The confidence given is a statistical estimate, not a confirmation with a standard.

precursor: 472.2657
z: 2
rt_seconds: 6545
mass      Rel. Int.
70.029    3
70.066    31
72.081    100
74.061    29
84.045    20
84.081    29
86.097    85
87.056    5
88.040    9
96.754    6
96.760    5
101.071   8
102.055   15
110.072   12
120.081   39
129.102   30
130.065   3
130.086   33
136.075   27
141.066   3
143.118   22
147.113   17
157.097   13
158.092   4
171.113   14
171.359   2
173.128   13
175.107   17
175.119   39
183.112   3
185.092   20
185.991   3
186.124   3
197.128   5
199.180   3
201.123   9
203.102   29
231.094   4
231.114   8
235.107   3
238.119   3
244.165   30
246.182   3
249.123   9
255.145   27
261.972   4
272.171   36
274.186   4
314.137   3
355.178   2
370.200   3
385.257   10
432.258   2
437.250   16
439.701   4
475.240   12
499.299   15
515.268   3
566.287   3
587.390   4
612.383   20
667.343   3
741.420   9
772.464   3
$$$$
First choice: TTEINIPR
Confidence in the match: 0.99
Modifications: none | Monoisotopic mass: 942.5134 Da | Bonds covered: 6 of 7 | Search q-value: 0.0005 | Source protein: Heat shock protein 75 kDa, mitochondrial (TRIADDRAFT_25786, B3RX84) | Protein positions: 587-594 | Observed mass: 942.517 Da
Peak identities: L/I immonium = 86.097, y1 = 175.119, y2 = 272.171, P immonium = 70.066, a1 = 74.061, b2 = 203.102, y2-17 = 255.145, b2-18 = 185.092, E-18 immonium = 84.045, y5 = 612.383, a2 = 175.107, y4 = 499.299, E immonium = 102.055, y3 = 385.257, y6 = 741.420, N immonium = 87.056, y1-17 = 158.092, b3-18 = 314.137

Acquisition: Species of origin: Trichoplax sp. H2. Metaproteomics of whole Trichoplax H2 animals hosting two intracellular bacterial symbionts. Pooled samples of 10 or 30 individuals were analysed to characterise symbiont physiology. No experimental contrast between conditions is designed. Experimental condition: material: whole animals. The proteins had been digested by trypsin. Setup: Q Exactive, HCD.